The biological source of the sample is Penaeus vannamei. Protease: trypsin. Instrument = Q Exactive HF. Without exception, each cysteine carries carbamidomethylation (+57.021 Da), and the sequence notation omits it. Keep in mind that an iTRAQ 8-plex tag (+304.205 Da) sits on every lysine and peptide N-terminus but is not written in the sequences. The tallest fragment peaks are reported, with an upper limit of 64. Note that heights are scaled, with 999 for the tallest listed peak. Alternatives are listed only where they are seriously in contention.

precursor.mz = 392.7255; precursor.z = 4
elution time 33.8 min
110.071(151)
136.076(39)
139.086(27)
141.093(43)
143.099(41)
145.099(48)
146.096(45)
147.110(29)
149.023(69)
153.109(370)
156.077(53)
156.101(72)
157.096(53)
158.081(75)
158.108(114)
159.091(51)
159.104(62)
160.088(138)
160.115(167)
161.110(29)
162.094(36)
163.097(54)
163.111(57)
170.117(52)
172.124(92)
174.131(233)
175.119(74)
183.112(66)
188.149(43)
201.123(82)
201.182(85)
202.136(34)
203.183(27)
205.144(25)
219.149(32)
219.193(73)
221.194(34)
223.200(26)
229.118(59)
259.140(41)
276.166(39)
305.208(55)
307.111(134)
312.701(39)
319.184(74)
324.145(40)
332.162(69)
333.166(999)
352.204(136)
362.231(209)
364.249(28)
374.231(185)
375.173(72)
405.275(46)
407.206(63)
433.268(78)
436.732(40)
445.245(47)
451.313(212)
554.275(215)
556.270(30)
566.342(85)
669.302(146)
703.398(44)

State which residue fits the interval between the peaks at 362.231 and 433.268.
The difference is 71.037, which corresponds to alanine (A), residue mass 71.037.

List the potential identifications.
GAFVWHDK
Probability: 99%

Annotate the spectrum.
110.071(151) Imm-H
136.076(39) none
139.086(27) none
141.093(43) none
143.099(41) none
145.099(48) none
146.096(45) none
147.110(29) none
149.023(69) none
153.109(370) none
156.077(53) none
156.101(72) none
157.096(53) none
158.081(75) none
158.108(114) none
159.091(51) Imm-W
159.104(62) none
160.088(138) none
160.115(167) none
161.110(29) none
162.094(36) none
163.097(54) none
163.111(57) none
170.117(52) none
172.124(92) none
174.131(233) none
175.119(74) none
183.112(66) none
188.149(43) none
201.123(82) none
201.182(85) none
202.136(34) none
203.183(27) none
205.144(25) none
219.149(32) none
219.193(73) none
221.194(34) none
223.200(26) none
229.118(59) none
259.140(41) none
276.166(39) none
305.208(55) whole tag
307.111(134) none
312.701(39) none
319.184(74) none
324.145(40) none
332.162(69) none
333.166(999) none
352.204(136) y3++
362.231(209) b1+
364.249(28) none
374.231(185) none
375.173(72) none
405.275(46) a2+
407.206(63) none
433.268(78) b2+
436.732(40) y4-NH3++
445.245(47) y4++
451.313(212) y1+
554.275(215) none
556.270(30) none
566.342(85) y2+
669.302(146) none
703.398(44) y3+